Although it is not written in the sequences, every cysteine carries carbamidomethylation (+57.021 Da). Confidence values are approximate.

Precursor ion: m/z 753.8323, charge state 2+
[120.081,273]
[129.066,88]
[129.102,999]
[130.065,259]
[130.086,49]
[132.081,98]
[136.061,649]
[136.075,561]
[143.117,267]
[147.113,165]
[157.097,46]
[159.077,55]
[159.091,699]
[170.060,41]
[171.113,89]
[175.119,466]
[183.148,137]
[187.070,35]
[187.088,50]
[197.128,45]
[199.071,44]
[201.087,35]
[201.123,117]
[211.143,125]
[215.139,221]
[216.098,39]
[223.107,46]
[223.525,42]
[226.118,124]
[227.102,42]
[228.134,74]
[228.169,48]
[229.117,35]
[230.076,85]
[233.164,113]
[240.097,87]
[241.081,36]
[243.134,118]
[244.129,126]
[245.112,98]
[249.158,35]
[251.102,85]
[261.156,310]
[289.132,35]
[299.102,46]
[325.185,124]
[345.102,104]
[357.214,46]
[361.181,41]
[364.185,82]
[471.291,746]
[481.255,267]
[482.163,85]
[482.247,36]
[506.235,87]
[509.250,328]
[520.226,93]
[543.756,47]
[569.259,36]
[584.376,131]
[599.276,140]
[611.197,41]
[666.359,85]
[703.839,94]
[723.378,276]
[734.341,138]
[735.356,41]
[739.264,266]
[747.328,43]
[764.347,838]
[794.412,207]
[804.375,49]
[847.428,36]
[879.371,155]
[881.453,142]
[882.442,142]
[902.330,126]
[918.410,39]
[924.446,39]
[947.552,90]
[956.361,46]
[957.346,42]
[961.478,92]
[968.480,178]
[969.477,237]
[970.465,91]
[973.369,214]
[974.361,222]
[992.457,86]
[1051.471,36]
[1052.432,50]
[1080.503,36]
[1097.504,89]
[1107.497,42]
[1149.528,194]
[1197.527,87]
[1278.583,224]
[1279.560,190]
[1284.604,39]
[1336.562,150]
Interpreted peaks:
- y1 +R, 175.119
- y4 +GCQ, 520.226
- y6 +PF, 764.347
- y7 +D, 879.371
- y8 +L, 992.457
- y9 +D, 1107.497
- y11 +GD, 1279.560
- y12 +G, 1336.562
- b2 +AV, 171.113
- b3 +G, 228.134
- y6-NH3, 747.328
- a2, 143.117
- imm(F), 120.081
Sequence: AVGGDDLDPFGCQR
ID confidence: 99%
Modified residues: only the fixed ones
Molecular formula: C62H95N19O23S
Calculated mass: 1505.6569 Da
Explained intensity: 19%
Taxon: Mus musculus
Measured neutral mass: 1505.650 Da
Stretches of unproven order: A1-V2, G4-D5, P9-F10, G11-Q13

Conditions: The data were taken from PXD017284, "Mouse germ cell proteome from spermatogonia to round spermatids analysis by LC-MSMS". The sample was prepared from Mus musculus. Sample conditions: material: male germ cells; time: round spermatids; fraction: fraction 1. Protease: trypsin. Fragmentation: HCD; instrument: Q Exactive HF.